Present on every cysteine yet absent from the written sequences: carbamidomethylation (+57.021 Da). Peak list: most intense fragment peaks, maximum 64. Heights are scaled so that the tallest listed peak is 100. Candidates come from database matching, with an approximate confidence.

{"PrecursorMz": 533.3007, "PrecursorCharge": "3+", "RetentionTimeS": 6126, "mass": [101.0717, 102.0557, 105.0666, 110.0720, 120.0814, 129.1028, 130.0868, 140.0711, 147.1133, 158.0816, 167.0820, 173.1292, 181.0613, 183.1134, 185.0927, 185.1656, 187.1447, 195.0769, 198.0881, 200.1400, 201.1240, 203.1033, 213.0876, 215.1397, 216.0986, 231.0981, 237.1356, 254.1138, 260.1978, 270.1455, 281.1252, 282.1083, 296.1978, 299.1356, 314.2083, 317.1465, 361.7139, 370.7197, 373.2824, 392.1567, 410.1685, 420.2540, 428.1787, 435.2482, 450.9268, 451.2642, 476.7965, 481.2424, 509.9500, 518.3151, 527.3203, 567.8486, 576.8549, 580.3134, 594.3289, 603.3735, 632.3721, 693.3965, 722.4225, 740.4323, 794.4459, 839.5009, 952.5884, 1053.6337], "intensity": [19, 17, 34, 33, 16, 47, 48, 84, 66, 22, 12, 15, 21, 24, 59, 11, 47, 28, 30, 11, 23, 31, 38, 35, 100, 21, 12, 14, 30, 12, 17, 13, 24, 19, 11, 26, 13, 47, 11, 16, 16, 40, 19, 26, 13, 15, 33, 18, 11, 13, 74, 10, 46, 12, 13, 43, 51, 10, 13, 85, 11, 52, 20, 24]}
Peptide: ETSQVTLVHTEILK, near certain
Calculated mass: 1596.8723 Da
Precursor mass error: +5.0 ppm
Bond coverage: 10 of 13
Organism: Homo sapiens
Observed mass: 1596.880 Da
Residues the ladder does not order: E1-T2, S3-Q4, T10-E11
Fragment ions: [(147.1133, "y1"), (260.1978, "y2"), (373.2824, "y3"), (187.1447, "y3(2+)"), (603.3735, "y5"), (740.4323, "y6"), (370.7197, "y6(2+)"), (839.5009, "y7"), (420.2540, "y7(2+)"), (952.5884, "y8"), (476.7965, "y8(2+)"), (1053.6337, "y9"), (527.3203, "y9(2+)"), (576.8549, "y10(2+)"), (231.0981, "b2"), (129.1028, "y1-18"), (130.0868, "y1-17"), (722.4225, "y6-18"), (361.7139, "y6-18(2+)"), (518.3151, "y9-18(2+)"), (567.8486, "y10-18(2+)"), (632.3721, "y11-17(2+)"), (213.0876, "b2-18"), (428.1787, "b4-18"), (102.0557, "a1"), (203.1033, "a2"), (173.1292, "int VT-28"), (183.1134, "int VT-18"), (198.0881, "int SQ-18"), (201.1240, "int VT"), (215.1397, "int TL"), (216.0986, "int SQ"), (237.1356, "int VH"), (296.1978, "int VTL-18"), (299.1356, "int TSQ-18"), (314.2083, "int VTL"), (317.1465, "int TSQ"), (451.2642, "int TLVH"), (481.2424, "int HTEI"), (101.0717, "Imm-Q"), (110.0720, "Imm-H")]

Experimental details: Organism of origin: Homo sapiens. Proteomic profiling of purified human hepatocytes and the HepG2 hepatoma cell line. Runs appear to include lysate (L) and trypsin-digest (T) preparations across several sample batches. Experimental condition: method: Q Exactive, LC-MS/MS. Digestion protease: trypsin. The experiment used HCD for fragmentation.